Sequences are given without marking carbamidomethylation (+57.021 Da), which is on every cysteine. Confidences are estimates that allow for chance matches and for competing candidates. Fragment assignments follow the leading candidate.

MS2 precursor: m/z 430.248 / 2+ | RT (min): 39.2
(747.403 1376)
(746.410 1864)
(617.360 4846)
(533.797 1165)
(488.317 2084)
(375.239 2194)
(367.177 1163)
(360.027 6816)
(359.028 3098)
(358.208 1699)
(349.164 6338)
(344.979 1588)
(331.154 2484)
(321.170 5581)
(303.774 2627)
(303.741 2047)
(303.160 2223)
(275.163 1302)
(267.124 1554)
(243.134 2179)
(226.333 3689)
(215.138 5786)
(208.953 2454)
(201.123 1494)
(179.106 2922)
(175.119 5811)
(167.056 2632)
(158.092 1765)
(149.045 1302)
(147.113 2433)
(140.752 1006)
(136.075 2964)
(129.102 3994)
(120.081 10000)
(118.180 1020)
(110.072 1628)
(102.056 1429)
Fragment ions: 175.119 = y1+ +R, 375.239 = y3+ +SL, 488.317 = y4+ +I, 617.360 = y5+ +E, 746.410 = y6+ +E, 243.134 = b2+ +LE, 158.092 = y1-NH3+, 358.208 = y3-NH3+, 215.138 = a2+, 102.056 = Imm-E
Interpretation: LEEISLR (90%)
Molecular formula: C37H66N10O13 | Share of listed intensity explained: 28% | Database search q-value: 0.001 | Precursor neutral mass: 858.481 Da | Stretches of unproven order: S5-L6

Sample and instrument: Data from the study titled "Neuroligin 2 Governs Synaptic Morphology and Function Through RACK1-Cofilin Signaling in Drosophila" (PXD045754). Sample: Drosophila melanogaster. Experimental condition: extract: affinity pull-down. Cleaved with trypsin. Spectra were recorded on Q Exactive using HCD fragmentation.